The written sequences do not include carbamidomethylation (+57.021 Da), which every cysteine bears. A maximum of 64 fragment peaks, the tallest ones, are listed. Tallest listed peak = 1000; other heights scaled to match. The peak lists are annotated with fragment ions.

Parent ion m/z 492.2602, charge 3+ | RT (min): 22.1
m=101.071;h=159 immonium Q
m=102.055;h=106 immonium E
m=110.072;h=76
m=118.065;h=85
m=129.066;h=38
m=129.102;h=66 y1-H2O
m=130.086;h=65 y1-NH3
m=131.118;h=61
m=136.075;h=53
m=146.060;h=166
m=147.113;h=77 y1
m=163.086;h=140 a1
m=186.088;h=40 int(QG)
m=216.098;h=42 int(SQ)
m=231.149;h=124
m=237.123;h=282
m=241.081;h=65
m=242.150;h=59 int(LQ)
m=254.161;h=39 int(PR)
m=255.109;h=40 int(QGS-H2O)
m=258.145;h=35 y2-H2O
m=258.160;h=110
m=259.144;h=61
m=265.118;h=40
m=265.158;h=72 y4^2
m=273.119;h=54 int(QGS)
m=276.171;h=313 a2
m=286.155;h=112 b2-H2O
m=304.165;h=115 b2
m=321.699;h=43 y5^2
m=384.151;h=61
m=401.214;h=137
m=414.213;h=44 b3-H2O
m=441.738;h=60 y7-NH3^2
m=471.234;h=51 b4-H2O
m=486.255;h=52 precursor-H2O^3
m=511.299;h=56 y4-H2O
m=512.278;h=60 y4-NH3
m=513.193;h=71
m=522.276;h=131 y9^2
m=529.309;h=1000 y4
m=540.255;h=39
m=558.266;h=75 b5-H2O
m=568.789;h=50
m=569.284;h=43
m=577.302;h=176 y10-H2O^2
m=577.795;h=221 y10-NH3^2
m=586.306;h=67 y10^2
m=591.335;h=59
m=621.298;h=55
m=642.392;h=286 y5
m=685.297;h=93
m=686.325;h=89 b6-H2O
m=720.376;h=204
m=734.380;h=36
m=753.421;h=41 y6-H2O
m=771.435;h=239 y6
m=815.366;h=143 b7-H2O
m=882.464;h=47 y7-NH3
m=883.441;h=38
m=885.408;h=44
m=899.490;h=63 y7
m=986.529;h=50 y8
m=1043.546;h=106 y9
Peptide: W[+3.9949]LQGSQELPREK
Assignment confidence: 85%
PTMs: oxidation to kynurenine on W1
Theoretical neutral mass: 1473.7576 Da
Explained intensity: 69%
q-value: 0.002
Residues whose order the peaks leave open: W1-L2, P9-E11

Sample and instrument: The biological source of the sample is Homo sapiens. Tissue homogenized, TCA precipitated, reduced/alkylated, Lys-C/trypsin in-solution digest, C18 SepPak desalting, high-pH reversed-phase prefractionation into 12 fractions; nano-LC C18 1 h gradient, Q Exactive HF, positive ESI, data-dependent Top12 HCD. Conditions of this sample: material: right atrium biopsy; clinical group: mitral valve regurgitation; fraction: 1. Peptides were generated by digestion with trypsin. Dissociation method: HCD.